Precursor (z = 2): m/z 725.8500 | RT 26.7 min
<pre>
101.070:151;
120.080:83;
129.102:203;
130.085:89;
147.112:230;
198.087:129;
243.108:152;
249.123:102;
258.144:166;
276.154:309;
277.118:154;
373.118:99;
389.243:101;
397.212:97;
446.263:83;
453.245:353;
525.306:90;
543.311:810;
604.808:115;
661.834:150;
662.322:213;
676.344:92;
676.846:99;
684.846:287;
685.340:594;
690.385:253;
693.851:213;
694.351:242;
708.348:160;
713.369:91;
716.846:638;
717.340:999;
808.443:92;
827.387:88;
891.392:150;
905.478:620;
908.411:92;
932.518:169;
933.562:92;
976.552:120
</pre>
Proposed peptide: QNM(ox)ENKFPGLEK
ID confidence: 99%
Modified residues: oxidation on M3 | Intensity explained: 60% | Cleavages seen: 9 of 11 | Protein match: Inositol polyphosphate 1-phosphatase (INPP1, P49441) | Neutral mass: 1449.685 Da | Residues the ladder does not order: M3-E4, N5-K6
Ion assignments: 717.340 p-17^2+, 543.311 y5, 716.846 p-18^2+, 276.154 y2, 690.385 y6, 694.351 p-64^2+ isotope, 147.112 y1, 693.851 p-64^2+, 129.102 y1-18, 932.518 y8, 258.144 y2-18, 243.108 b2, 101.070 a1, 661.834 y11^2+, 604.808 y10^2+, 389.243 y3, 373.118 b3-17, 525.306 y5-18, 130.085 y1-17, 120.080 F immonium, 446.263 y4

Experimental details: The sample was obtained from Homo sapiens. Cleaved with trypsin. Fragmented by HCD.